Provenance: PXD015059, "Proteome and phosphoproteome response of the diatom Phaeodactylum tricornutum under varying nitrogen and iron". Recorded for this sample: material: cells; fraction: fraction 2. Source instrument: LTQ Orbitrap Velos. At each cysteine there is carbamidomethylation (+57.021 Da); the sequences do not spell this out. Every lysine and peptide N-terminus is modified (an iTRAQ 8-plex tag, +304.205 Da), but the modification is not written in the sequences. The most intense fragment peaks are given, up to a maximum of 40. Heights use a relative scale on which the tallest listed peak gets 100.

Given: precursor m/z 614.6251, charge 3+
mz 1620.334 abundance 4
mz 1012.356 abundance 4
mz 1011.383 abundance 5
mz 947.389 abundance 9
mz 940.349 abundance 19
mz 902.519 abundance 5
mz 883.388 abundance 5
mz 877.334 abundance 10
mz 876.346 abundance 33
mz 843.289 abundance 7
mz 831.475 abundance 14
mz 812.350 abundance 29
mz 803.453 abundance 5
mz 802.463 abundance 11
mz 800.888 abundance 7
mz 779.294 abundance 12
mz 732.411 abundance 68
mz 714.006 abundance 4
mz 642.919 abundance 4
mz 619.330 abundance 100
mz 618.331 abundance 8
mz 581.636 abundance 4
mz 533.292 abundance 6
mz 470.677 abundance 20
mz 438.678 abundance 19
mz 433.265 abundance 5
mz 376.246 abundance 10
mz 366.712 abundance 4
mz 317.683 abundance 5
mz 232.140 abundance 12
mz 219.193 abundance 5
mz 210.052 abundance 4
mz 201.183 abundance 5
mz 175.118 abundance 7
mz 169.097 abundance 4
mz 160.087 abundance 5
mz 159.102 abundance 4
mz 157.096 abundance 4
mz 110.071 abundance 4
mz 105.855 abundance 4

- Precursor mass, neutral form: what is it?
  1840.853 Da = 3 × (m/z − 1.00728).

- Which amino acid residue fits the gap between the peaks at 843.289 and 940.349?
  The difference is 97.060, which corresponds to proline (P), residue mass 97.053.

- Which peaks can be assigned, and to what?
  internal-AP = 169.10; y1 = 175.12; y2 = 232.14; b1 = 376.25; b2 = 433.27; y8-CH4SO++ = 438.68; y8++ = 470.68; b4 = 619.33; b5 = 732.41; y7-CH4SO = 779.29; b6 = 831.48; y7 = 843.29; y8-CH4SO = 876.35; b7 = 902.52; y8 = 940.35; y9-CH4SO = 947.39; y9 = 1011.38

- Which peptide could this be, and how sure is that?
  AGADIVAPSDM[Oxidation]M[Oxidation]DGR (0.98)

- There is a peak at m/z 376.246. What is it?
  m/z 376.246 is identified as b1, representing the first residue (A), charge 1+.

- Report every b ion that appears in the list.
  b1, b2, b4, b5, b6 and b7.

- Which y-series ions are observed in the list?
  y1, y2, y7, y8 and y9.

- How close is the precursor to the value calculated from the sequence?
  Calculated m/z: 614.6273; error: -3.7 ppm.